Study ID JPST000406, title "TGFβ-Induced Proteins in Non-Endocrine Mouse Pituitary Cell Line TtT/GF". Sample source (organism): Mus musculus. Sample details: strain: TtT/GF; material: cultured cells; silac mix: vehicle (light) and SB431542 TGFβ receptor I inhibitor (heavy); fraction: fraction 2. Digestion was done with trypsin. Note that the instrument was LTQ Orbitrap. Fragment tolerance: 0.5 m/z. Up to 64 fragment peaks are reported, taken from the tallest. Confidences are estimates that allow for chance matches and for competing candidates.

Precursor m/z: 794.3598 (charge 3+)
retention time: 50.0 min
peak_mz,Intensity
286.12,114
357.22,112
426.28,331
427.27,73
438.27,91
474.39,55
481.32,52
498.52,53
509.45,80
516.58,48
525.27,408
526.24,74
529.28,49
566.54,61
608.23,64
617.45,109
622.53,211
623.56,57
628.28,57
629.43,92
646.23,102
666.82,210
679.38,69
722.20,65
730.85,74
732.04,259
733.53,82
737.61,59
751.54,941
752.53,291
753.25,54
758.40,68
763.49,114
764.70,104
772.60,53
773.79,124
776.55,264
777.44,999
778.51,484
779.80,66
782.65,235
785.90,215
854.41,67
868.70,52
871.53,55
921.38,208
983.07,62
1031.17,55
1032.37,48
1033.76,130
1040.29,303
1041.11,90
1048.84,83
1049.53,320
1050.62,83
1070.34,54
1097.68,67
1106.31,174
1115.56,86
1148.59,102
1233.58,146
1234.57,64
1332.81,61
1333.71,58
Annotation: {"y4+": 474.39, "y6+": 646.23, "y8+": 921.38, "y9+": 1049.53, "y9++": 525.27, "y10+": 1148.59, "y15++": 871.53, "y19++": 1048.84, "b8+": 753.25, "b9+": 854.41, "b12+": 1233.58, "b12++": 617.45, "b13+": 1332.81, "b13++": 666.82, "b14++": 730.85, "b16++": 868.70, "b19++": 983.07, "b20++": 1033.76, "y6-H2O+": 628.28, "y6-NH3+": 629.43, "y20++ or b21-H2O++": 1106.31, "y9+ isotope": 1050.62, "b12+ isotope": 1234.57, "b13+ isotope": 1333.71}
Matches:
1. VANPSGNLTDTYVQDC(cam)GDGTYK(+6) 99%
Formula: C93[13C]6H151N27O39S | Calculated monoisotopic mass: 2380.0584 Da | Matched intensity: 30% | Backbone bonds with an ion: 11 of 21 | Protein: Filamin-A (Flna, Q8BTM8) | Residues: 1297-1318 | Residues the ladder does not order: V1-N3, P4-N7, D10-Y12, D15-C16, G17-D18, Y21-K22